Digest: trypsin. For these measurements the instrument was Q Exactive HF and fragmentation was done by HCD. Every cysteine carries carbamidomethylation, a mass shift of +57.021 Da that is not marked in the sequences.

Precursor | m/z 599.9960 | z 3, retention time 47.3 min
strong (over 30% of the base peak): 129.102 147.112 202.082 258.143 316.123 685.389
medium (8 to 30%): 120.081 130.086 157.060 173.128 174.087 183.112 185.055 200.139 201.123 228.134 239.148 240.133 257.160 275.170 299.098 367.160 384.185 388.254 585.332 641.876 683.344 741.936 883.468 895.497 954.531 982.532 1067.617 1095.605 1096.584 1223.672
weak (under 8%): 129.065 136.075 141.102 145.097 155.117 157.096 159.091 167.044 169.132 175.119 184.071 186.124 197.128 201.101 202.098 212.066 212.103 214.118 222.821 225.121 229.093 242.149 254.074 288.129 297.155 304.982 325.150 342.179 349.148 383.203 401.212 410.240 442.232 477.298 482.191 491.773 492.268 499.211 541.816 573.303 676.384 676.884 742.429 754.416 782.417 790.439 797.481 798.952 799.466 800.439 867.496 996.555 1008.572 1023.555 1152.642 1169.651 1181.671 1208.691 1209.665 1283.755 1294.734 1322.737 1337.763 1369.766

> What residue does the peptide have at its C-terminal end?
Lysine, K.

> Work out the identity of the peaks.
y1 at 147.112, y2 at 275.170, y3 at 388.254, y7 at 797.481, y8^2+ at 477.298, y9^2+ at 541.816, y10 at 1169.651, y10^2+ at 585.332, y11^2+ at 641.876, y12 at 1369.766, y12^2+ at 685.389, y13^2+ at 741.936, y14^2+ at 798.952, b2 at 202.082, b3 at 316.123, y1-18 at 129.102, y1-17 at 130.086, y2-18 at 257.160, y2-17 at 258.143, y10-17 at 1152.642, y12-18^2+ at 676.384, y12-17^2+ at 676.884, y14-17^2+ at 790.439, b2-18 at 184.071, b2-17 at 185.055, b3-17 at 299.098, b5-17 at 499.211, a2 at 174.087, a3 at 288.129, internal PV-28 at 169.132, internal IS-28 at 173.128, internal IS-18 at 183.112, internal VN-28 at 186.124, internal PV at 197.128, internal NI-28 at 200.139, internal IS at 201.123, internal VN at 214.118, internal NI at 228.134, internal NN at 229.093, internal LQ at 242.149, internal ERP at 383.203, internal PVNV at 410.240

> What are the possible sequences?
SNNISISERPVNVLQK
Probability correct: 0.99

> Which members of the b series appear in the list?
b2 and b3.

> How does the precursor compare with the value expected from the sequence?
Calculated m/z: 599.9988; error: -4.6 ppm.

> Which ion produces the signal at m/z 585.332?
The ion at m/z 585.332 is y10^2+, corresponding to the last 10 residues (SERPVNVLQK), charge 2+.

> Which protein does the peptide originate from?
Tubulin-specific chaperone E (Tbce, Q8CIV8), residues 239 to 254.